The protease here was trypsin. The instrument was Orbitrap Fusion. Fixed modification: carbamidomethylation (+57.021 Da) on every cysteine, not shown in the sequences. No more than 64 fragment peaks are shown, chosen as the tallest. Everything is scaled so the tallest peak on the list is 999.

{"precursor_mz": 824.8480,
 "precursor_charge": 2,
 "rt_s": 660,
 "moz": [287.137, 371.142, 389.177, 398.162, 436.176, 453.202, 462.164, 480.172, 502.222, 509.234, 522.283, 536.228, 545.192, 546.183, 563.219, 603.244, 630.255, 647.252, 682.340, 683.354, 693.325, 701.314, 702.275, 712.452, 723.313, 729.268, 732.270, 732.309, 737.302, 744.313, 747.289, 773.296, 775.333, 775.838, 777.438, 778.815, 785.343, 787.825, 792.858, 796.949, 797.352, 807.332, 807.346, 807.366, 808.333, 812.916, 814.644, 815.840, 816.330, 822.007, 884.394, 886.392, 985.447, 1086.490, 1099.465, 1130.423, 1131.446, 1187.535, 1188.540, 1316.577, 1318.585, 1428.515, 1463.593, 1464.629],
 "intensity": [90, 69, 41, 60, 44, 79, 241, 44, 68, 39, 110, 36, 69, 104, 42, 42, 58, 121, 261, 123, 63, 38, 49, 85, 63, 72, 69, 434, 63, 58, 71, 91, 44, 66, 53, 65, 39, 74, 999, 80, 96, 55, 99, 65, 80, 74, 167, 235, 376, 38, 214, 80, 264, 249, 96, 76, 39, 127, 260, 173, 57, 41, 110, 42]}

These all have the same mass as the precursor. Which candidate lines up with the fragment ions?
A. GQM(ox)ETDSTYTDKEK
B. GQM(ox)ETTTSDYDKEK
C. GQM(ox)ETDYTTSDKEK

Select B (GQM(ox)ETTTSDYDKEK).

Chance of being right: 99%
What each peak is:
398.162 b4-CH4SO
462.164 b4
536.228 internal YDKE
545.192 b5-H2O
546.183 b5-NH3
563.219 b5
682.340 y5
723.313 y12-H2O++
732.309 y12++
747.289 b7-H2O
787.825 y13-NH3++
797.352 y6
815.840 precursor-H2O++
816.330 precursor-NH3++
884.394 y7
985.447 y8
1086.490 y9
1130.423 b10
1187.535 y10
1316.577 y11
1463.593 y12